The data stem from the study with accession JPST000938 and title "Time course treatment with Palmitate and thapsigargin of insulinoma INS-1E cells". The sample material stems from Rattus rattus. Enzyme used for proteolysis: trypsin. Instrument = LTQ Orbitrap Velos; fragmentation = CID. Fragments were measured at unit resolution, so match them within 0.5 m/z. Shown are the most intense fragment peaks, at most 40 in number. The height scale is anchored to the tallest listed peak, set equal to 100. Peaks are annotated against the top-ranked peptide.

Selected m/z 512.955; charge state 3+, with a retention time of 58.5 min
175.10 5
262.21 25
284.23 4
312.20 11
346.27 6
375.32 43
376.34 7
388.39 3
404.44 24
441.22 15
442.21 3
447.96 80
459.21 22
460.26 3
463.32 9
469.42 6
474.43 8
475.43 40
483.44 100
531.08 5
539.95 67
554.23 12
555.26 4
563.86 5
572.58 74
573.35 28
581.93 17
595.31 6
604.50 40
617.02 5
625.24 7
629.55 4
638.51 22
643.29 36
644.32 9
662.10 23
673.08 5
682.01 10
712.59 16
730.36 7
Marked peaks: 175.10: y1 +R, 262.21: y2 +S, 375.32: y3 +L, 404.44: y4(2+) +K(+304.21), 447.96: y5(2+) +S, 483.44: y6(2+) +A, 539.95: y7(2+) +L, 604.50: y8(2+) +E, 662.10: y9(2+) +D, 712.59: y10(2+) +T, 475.43: y10(3+), 459.21: b4, 643.29: b6 +LA, 730.36: b7 +S, 581.93: b8(2+) +K(+304.21), 638.51: b9(2+) +L, 682.01: b10(2+) +S, 474.43: y6-H2O(2+), 312.20: b3-H2O, 441.22: b4-H2O, 554.23: b5-H2O, 376.34: y3 M+1, 442.21: b4-H2O M+1, 460.26: b4 M+1, 555.26: b5-H2O M+1, 644.32: b6 M+1
Possible identities:
1) (+42.01)-ATDELASK(+304.21)LSR: very high
Modifications: acetylation on the N-terminus and an iTRAQ 8-plex tag on K8 | Backbone bonds with an ion: 10 of 10 | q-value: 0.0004 | Protein match: EF-hand domain-containing protein D2 (Efhd2, Q4FZY0) | Residues: 2-12 | Observed mass: 1535.843 Da | Residues the ladder does not order: none